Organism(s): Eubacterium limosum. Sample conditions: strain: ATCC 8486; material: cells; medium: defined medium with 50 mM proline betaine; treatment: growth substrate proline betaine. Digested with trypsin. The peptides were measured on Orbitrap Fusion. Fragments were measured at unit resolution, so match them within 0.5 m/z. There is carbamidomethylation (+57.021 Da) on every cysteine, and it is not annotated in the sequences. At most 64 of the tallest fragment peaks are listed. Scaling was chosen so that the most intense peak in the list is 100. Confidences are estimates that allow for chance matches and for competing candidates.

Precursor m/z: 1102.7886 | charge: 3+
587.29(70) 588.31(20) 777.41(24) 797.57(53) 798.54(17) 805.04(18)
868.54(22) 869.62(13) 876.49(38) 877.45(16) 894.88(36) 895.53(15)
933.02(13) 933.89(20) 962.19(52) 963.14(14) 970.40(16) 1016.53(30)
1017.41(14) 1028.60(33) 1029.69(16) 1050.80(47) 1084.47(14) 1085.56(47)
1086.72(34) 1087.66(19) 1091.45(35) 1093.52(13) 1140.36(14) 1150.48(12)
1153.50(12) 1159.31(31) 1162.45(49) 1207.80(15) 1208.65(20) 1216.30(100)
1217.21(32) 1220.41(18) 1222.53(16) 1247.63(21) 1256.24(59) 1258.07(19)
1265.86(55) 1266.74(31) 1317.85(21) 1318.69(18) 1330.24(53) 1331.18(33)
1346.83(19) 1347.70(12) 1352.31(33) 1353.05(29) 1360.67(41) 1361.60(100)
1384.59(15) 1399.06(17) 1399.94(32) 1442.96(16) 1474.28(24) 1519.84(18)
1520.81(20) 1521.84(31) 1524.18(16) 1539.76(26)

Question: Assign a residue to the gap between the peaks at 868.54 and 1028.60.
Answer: The gap equals 160.06 and corresponds to cysteine (C) with carbamidomethylation, which has a residue mass of 160.03.

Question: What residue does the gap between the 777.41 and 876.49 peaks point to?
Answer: gap=99.08; residue=valine (V); residue mass=99.07

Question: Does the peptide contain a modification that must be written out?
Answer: The answer is no.

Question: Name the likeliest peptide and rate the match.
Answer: MEYSHEVNSMCCVASNANHGCAPIPEEGR
Confidence in the match: very strong

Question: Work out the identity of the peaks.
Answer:
y5 587.29
y5 isotope 588.31
b6 777.41
y7 797.57
y7 isotope 798.54
y15^2 805.04
y8 868.54
y8 isotope 869.62
b7 876.49
b7 isotope 877.45
y25^3 933.02
y26^3 962.19
y18^2 970.40
y27^3 1016.53
y9 1028.60
y9 isotope 1029.69
y10 1085.56
y10 isotope 1086.72
b20^2 1140.36
y21^2 1159.31
b10 1208.65
y22^2 1216.30
b21^2 1220.41
y11 1222.53
y23^2 1265.86
y24^2 1330.24
b24^2 1360.67
y25^2 1399.06
y14 1521.84

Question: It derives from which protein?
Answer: NifU homolog involved in Fe-S cluster formation (B2M23_11430, A0AAC9W3I2), residues 1 to 29.

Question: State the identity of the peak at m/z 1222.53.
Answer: m/z 1222.53 represents y11, namely the last 11 residues (HGCAPIPEEGR), charge 1+.

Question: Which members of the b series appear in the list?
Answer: b6, b7, b10, b20, b21 and b24.